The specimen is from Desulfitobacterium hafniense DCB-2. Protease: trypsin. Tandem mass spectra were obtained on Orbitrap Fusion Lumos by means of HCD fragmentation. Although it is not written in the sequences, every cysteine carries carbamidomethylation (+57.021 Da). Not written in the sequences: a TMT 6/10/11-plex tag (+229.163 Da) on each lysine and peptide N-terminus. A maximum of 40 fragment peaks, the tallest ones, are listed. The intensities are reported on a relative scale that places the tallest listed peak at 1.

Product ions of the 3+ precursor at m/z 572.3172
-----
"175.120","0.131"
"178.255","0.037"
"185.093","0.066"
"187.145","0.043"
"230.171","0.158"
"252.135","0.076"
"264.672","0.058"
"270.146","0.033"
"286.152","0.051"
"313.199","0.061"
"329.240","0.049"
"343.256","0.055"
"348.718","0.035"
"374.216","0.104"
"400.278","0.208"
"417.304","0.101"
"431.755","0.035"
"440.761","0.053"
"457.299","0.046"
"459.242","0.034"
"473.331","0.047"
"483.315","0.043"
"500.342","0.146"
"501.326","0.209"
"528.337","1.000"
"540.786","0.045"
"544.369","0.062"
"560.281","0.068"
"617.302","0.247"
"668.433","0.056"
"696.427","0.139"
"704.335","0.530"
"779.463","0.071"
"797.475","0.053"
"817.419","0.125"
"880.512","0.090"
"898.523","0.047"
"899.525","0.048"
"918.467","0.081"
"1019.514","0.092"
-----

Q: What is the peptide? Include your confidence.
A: LGQPATTLSGGEAQR (confidence 0.99)

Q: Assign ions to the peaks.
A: b(3) (528.337) | y(7) (704.335) | y(6) (617.302) | b(2) (400.278) | whole tag (230.171) | a(3) (500.342) | b(5) (696.427) | y(1) (175.120) | y(8) (817.419) | y(3) (374.216) | y(10) (1019.514) | b(7)-H2O (880.512) | y(9) (918.467) | y(4)^2+ (252.135) | b(6)-H2O (779.463) | y(5) (560.281) | a(5) (668.433) | b(1) (343.256) | b(6) (797.475) | y(2)-NH3 (286.152) | b(7) M+1 (899.525) | b(7) (898.523) | internal PAT (270.146)

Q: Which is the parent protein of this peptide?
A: UvrABC system protein A (uvrA, B8FYX7), residues 822 to 836.